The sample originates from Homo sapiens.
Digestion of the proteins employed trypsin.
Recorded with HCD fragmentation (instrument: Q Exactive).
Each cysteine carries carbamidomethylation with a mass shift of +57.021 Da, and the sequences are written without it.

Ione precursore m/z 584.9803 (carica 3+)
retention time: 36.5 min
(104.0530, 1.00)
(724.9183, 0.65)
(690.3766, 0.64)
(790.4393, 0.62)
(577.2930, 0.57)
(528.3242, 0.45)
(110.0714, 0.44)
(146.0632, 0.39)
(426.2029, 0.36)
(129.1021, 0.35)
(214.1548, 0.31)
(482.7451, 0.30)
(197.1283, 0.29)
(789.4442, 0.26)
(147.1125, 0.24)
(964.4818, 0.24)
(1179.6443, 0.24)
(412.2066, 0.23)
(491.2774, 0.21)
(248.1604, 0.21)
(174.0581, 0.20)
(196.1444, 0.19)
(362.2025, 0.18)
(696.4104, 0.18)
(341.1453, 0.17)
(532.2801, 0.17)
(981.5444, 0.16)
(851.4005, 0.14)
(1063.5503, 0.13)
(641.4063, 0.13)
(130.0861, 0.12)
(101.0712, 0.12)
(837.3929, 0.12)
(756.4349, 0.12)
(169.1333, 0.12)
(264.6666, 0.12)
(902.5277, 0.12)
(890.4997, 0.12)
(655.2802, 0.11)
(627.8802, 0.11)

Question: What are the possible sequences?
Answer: (ac)-MMGHRPVLVLSQNTK - 0.99

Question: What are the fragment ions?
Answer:
* 101.0712 = Imm-Q
* 104.0530 = Imm-M
* 110.0714 = Imm-H
* 129.1021 = y1-H2O
* 130.0861 = y1-NH3
* 146.0632 = a1
* 147.1125 = y1
* 169.1333 = int PV-CO
* 174.0581 = b1
* 197.1283 = int PV
* 248.1604 = y2
* 362.2025 = y3
* 426.2029 = b7^2
* 482.7451 = b8^2
* 532.2801 = b9^2
* 577.2930 = y5
* 627.8802 = y11^2
* 655.2802 = b5
* 690.3766 = y6
* 696.4104 = y12^2
* 724.9183 = y13^2
* 789.4442 = y7
* 790.4393 = y14^2
* 851.4005 = b7
* 902.5277 = y8
* 964.4818 = b8
* 1063.5503 = b9

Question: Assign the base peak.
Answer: The peak at m/z 104.0530 is the ion Imm-M, which here means the immonium ion of methionine.